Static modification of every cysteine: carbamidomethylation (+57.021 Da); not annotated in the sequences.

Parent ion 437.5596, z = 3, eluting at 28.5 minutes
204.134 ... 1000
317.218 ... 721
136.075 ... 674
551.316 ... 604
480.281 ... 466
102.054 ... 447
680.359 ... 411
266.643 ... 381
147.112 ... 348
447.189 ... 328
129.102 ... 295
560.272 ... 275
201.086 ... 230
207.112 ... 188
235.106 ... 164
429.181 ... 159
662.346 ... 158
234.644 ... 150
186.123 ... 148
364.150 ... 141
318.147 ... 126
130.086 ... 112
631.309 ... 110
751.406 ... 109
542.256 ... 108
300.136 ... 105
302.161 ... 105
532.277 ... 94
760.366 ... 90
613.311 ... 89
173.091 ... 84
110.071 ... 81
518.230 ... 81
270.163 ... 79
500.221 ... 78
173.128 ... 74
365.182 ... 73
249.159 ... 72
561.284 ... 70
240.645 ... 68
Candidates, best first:
1) (+42.01)-M(+15.99)KEIAEAYLGK [99%]
Mods: acetylation on the N-terminus and oxidation on M1; Formula: C58H95N13O19S; Monoisotopic mass: 1309.6588 Da; Precursor error: -1.4 ppm; Precursor neutral mass: 1309.657 Da; Order not fixed by the main ion series: M1-K2
Marked peaks: {"147.112": "y1", "204.134": "y2", "317.218": "y3", "480.281": "y4", "240.645": "y4^2+", "551.316": "y5", "680.359": "y6", "318.147": "b2", "447.189": "b3", "560.272": "b4", "631.309": "b5", "129.102": "y1-H2O", "130.086": "y1-NH3", "186.123": "y2-H2O", "662.346": "y6-H2O", "300.136": "b2-H2O", "429.181": "b3-H2O", "532.277": "a4", "173.091": "internal AE-CO", "201.086": "internal AE", "207.112": "internal AY-CO", "235.106": "internal AY", "364.150": "internal EAY", "102.054": "imm E", "136.075": "imm Y"}

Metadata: The sample originates from Homo sapiens. The digesting enzyme was trypsin. Fragmentation used: HCD.